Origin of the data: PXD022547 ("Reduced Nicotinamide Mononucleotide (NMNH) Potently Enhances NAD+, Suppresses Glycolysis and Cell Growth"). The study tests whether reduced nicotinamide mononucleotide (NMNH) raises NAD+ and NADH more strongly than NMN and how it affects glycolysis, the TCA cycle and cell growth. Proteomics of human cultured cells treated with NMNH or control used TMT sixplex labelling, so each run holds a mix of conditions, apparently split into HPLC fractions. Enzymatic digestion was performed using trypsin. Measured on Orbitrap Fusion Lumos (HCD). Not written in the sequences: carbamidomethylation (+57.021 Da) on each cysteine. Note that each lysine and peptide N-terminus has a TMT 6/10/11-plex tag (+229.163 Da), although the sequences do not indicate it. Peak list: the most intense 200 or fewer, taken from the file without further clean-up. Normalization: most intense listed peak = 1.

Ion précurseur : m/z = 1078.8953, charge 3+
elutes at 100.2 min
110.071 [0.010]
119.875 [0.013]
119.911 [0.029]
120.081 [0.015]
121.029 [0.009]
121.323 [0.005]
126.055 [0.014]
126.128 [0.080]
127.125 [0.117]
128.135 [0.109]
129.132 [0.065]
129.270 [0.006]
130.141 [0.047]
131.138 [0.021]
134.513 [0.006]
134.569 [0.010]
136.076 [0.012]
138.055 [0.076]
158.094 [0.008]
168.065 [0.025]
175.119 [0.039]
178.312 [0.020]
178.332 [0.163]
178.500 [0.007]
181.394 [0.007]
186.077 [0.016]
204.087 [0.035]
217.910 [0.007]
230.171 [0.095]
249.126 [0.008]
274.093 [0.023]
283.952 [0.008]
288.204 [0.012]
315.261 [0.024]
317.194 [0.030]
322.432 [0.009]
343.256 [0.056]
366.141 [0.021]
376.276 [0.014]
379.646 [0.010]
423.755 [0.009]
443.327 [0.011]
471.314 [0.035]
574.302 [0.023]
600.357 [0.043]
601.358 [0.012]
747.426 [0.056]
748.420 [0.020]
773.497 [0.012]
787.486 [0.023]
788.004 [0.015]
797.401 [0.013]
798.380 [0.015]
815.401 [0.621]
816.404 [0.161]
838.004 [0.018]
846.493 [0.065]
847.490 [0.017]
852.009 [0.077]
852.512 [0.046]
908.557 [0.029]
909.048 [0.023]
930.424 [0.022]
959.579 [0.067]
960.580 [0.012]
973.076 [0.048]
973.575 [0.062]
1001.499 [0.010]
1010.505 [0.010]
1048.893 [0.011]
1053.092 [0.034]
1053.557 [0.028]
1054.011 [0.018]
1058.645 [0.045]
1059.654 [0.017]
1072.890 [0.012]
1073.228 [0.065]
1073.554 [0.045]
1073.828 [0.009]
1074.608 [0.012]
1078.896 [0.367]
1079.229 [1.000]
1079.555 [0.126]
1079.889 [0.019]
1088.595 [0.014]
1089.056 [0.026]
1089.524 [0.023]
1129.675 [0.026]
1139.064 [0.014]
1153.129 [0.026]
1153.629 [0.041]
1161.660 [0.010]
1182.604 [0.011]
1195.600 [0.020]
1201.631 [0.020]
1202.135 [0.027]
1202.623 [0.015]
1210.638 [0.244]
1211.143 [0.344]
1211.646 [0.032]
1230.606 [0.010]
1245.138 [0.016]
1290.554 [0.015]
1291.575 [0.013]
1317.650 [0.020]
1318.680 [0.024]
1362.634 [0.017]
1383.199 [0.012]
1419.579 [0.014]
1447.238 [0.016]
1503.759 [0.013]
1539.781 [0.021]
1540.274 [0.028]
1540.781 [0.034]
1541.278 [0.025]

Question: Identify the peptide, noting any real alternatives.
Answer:
#1 LQEFVLVASKELECAEDPGSAGEAAR | 0.99

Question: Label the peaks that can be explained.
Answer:
- imm(F), 120.081
- tag reporter, 126.128
- tag reporter, 127.125
- tag reporter, 128.135
- tag reporter, 129.132
- tag reporter, 130.141
- tag reporter, 131.138
- y1-NH3, 158.094
- y1, 175.119
- whole tag, 230.171
- a1, 315.261
- y3, 317.194
- b1, 343.256
- b2, 471.314
- y6, 574.302
- b3, 600.357
- b3 M+1, 601.358
- b4, 747.426
- b10²⁺, 787.486
- y9-H2O, 797.401
- y9-NH3, 798.380
- y9, 815.401
- y9 M+1, 816.404
- b5, 846.493
- b5 M+1, 847.490
- b11²⁺, 852.009
- b11²⁺ M+1, 852.512
- b12²⁺, 908.557
- y10, 930.424
- b6, 959.579
- b6 M+1, 960.580
- b13²⁺, 973.076
- b13²⁺ M+1, 973.575
- b14²⁺, 1053.092
- b7, 1058.645
- b7 M+1, 1059.654
- parent-H2O³⁺, 1072.890
- parent-NH3³⁺, 1073.228
- parent-NH3³⁺ M+1, 1073.554
- parent³⁺, 1078.896
- parent³⁺ M+1, 1079.229
- parent³⁺ M+2, 1079.555
- parent³⁺ M+3, 1079.889
- b15²⁺, 1088.595
- b8, 1129.675
- b16²⁺, 1153.129
- b16²⁺ M+1, 1153.629
- b17-H2O²⁺, 1201.631
- b17-H2O²⁺ M+1, 1202.135
- b17²⁺, 1210.638
- b17²⁺ M+1, 1211.143
- b17²⁺ M+2, 1211.646
- y13, 1290.554
- y14, 1419.579

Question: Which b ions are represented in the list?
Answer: b1, b2, b3, b4, b5, b6, b7, b8, b10, b11, b12, b13, b14, b15, b16 and b17.